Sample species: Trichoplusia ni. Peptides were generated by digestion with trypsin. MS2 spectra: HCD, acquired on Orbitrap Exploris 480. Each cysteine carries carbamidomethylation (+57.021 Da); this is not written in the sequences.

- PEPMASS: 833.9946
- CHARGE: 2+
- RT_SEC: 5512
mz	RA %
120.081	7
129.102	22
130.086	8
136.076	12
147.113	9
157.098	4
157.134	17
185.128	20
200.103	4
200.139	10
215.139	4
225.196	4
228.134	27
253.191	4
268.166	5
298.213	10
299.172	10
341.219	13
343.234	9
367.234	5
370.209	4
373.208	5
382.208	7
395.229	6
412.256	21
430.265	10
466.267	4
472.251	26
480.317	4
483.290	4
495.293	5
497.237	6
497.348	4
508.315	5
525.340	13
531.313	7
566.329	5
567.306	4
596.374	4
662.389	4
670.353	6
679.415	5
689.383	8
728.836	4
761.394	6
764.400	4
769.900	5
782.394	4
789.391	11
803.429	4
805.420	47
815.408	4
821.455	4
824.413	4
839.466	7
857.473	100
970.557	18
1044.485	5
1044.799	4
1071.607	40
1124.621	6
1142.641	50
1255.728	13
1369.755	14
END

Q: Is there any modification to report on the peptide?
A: Modifications to report: none.

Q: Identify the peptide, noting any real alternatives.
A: AIINLATIPASATSPVK
How sure: 99%

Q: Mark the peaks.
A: 129.102 y1-H2O, 130.086 y1-NH3, 147.113 y1, 157.134 a2, 185.128 b2, 200.139 int. IN-CO, 215.139 int. TI, 228.134 int. IN, 298.213 b3, 299.172 int. NLA, 341.219 int. IIN, 343.234 y3, 395.229 b4-NH3, 412.256 b4, 430.265 y4, 497.348 a5, 508.315 b5-NH3, 525.340 b5, 531.313 y5, 596.374 b6, 679.415 b7-H2O, 689.383 y7, 839.466 y9-H2O, 857.473 y9, 970.557 y10, 1071.607 y11, 1124.621 y12-H2O, 1142.641 y12, 1255.728 y13

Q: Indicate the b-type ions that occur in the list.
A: b2, b3, b4, b5 and b6.